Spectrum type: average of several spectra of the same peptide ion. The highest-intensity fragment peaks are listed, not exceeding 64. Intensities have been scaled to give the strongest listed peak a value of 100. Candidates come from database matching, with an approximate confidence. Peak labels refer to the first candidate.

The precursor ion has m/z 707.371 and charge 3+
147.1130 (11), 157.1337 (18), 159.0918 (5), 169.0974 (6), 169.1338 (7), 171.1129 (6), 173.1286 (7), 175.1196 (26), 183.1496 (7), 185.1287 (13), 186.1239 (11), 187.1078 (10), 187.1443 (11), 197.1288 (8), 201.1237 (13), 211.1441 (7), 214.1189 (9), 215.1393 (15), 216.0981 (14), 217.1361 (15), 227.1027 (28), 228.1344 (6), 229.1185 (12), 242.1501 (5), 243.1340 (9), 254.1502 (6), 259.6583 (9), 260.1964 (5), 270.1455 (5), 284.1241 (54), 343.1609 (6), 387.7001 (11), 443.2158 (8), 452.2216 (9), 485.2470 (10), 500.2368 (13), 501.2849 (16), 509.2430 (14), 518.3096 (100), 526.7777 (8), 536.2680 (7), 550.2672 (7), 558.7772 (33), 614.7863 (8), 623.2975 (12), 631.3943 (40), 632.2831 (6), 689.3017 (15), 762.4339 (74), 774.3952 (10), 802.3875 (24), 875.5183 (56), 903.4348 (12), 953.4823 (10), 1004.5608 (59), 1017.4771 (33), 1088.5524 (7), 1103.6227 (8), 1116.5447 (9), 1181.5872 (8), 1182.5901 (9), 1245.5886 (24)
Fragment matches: y1 +R at 175.12, y4 +PFV at 518.31, y4^2 at 259.66, y5 +I at 631.39, y6 +M at 762.43, y7 +I at 875.52, y8 +E at 1004.56, y9 +V at 1103.62, b4 at 485.25, b5 +M(+15.99) at 632.28, b6 +G at 689.30, b7 +L at 802.39, b8 +T at 903.43, b8^2 at 452.22, b9 +N at 1017.48, b9^2 at 509.24, b10 +V at 1116.54, b10^2 at 558.78, b11 +E at 1245.59, b11^2 at 623.30, y4-17 at 501.28, b8-18^2 at 443.22, b9-64 at 953.48, b9-18^2 at 500.24, b10-17^2 at 550.27, b11-64 at 1181.59, b11-17^2 at 614.79, a7 at 774.40, a10 at 1088.55, int(GL) at 171.11, int(IP-28) at 183.15, int(NV-28) at 186.12, int(LT-28) at 187.14, int(LT-18) at 197.13, int(VE-28) at 201.12, int(IP) at 211.14, int(NV) at 214.12, int(LT) at 215.14, int(TN) at 216.10, int(VE) at 229.12, int(EI) at 243.13, int(NVE) at 343.16, b11-64 isotope at 1182.59
Top candidate: VRNDM(+15.99)GLTNVEIMIPFVR (99%)
Molecular formula: C92H154N26O27S2 | Organism: Escherichia coli | Order not shown by the fragments: V1-D4, P15-V17

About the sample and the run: In terms of species, the sample is from Escherichia coli. Fragmentation method: HCD.